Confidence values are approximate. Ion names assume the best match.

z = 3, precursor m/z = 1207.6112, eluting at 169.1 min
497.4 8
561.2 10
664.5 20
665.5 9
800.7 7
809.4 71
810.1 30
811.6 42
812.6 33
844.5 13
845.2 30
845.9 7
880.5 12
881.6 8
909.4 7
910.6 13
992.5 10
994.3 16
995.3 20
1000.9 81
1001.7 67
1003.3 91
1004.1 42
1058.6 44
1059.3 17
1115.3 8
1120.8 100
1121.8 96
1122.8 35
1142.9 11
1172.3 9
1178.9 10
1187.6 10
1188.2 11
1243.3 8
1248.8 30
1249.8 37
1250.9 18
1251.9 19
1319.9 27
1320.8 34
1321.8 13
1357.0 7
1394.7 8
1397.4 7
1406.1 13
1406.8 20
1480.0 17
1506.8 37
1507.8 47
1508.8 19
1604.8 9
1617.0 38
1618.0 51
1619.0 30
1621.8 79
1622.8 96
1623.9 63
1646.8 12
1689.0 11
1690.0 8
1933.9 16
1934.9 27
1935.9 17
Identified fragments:
* 664.5 = y4
* 811.6 = y5
* 910.6 = y6
* 1120.8 = y8
* 561.2 = y8++
* 1248.8 = y9
* 1319.9 = y10
* 1617.0 = y13
* 844.5 = y14++
* 1000.9 = y17++
* 1058.6 = y18++
* 1506.8 = b12
* 1621.8 = b13
* 1933.9 = b16
* 1003.3 = b17++
* 1406.1 = b25++
* 497.4 = b3-H2O
* 1604.8 = b13-NH3
* 994.3 = b17-H2O++
* 1142.9 = b20-H2O++
* 665.5 = y4 isotope
Proposed peptide: (tmt)-TPSTMENDSSNLDPSQAPSLAQPLVFSNSK(tmt), 0.90
Formula: C149[13C]8H252N38[15N]2O55S
Calculated monoisotopic mass: 3619.8082 Da
Error: +1.0 ppm
Share of listed intensity explained: 39%
Bonds covered: 10 of 29
From protein: Ubiquitin-associated protein 2-like (UBAP2L, Q14157)
Position in protein: 291-320
Neutral mass: 3619.812 Da

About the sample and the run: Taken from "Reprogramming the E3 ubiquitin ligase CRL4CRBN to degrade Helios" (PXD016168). The sample was taken from Homo sapiens. Conditions of this sample: run type: fraction series; strain: Jurkat; material: cells; health: T-cell acute lymphoblastic leukemia cell line; time: 4 hours; tmt channels: vehicle (DMSO) x3, ALV1 1 µM, ALV2 1 µM; fraction: 12. Proteolysis: trypsin. Acquisition details: instrument Orbitrap Fusion Lumos, fragmentation CID. Fragment m/z values are accurate only to about 0.5.